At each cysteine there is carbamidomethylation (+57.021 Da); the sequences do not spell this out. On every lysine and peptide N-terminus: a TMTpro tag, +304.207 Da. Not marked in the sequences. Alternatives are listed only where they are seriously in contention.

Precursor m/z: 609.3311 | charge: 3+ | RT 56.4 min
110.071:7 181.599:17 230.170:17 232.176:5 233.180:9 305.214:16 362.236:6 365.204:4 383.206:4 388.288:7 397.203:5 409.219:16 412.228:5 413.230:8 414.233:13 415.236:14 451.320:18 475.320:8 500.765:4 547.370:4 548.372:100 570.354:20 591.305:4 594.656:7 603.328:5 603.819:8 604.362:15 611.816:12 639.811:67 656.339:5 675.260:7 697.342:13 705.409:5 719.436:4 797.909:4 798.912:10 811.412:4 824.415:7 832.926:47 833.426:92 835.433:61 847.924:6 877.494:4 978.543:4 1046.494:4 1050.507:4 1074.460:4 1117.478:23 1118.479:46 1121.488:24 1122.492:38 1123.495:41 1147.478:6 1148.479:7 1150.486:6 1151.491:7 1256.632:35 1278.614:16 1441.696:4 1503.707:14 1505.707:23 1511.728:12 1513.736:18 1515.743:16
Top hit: GLETTATYDPK and a sodium ion in place of a proton (+21.982 Da), position not fixed by the fragments (fairly high)
Ion assignments:
y2	548.372
y1	451.320
b9	1278.614
cleaved tag	305.214
b3	604.362
y8(2+)	611.816
b2	475.320
b1	362.236
parent-18(3+)	603.328
b4	705.409
b6	877.494
b7	978.543

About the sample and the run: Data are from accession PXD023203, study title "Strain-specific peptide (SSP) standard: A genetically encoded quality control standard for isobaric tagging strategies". This one is from Mus musculus. Sample details: material: liver; mixed channels: liver from 8 mouse strains (129S1/SvImJ, A/J, C57BL/6J, CAST/EiJ, NOD/ShiLtJ, NZO/HlLtJ, PWK/PhJ, WSB/EiJ). Cleavage enzyme: trypsin. MS2 spectra: HCD, acquired on Orbitrap Eclipse.